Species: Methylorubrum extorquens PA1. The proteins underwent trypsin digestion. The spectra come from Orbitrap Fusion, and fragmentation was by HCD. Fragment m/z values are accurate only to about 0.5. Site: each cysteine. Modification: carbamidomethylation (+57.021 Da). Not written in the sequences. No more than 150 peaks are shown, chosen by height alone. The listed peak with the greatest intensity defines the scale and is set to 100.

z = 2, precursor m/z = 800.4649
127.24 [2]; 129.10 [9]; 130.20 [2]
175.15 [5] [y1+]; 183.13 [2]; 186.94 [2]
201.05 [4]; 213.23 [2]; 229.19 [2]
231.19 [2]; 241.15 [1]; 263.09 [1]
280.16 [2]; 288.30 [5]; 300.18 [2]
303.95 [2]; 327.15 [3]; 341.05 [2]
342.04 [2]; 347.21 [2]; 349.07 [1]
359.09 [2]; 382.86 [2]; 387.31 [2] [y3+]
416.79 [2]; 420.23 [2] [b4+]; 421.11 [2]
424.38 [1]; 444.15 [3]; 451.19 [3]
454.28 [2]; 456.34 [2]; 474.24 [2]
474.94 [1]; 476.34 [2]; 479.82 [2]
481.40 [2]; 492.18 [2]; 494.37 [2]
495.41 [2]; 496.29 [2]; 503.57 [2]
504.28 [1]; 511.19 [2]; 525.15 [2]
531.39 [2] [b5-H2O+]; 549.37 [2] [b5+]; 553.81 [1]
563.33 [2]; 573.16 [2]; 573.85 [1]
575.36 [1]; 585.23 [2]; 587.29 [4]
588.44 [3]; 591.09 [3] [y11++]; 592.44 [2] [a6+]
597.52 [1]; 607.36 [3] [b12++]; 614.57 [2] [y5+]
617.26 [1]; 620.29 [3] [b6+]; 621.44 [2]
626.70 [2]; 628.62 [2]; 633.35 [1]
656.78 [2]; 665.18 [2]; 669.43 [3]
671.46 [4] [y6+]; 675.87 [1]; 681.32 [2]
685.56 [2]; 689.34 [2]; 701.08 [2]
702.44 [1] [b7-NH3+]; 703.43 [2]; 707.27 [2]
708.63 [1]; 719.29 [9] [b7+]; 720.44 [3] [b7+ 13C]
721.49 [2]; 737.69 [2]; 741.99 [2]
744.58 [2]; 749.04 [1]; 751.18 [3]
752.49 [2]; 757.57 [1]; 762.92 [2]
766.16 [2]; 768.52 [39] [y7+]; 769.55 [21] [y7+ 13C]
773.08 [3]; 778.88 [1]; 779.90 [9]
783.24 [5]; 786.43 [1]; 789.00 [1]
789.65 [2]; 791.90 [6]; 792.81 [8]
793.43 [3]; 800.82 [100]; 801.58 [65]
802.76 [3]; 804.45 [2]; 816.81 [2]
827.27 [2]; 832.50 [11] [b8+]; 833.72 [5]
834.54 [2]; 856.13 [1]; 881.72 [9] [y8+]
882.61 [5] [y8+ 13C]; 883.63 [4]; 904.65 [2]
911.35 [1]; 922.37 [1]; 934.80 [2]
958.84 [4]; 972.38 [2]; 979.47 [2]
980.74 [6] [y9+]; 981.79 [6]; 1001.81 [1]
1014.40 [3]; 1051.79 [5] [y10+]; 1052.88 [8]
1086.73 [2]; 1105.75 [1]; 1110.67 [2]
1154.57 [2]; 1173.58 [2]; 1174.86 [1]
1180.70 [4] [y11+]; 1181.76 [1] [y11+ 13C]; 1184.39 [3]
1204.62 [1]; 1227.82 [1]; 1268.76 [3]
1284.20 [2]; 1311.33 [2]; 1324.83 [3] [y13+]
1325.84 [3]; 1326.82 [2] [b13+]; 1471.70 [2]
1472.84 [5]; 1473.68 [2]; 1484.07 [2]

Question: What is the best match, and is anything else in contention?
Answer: KFGSEAVIPGNIIVR
ID confidence: 99%

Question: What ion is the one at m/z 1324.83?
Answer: Identity of m/z 1324.83: y13+ - the last 13 residues (GSEAVIPGNIIVR), charge 1+.

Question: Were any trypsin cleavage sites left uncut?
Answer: Total missed: 1 (after K1).

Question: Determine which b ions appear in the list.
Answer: b4, b5, b6, b7, b8, b12 and b13.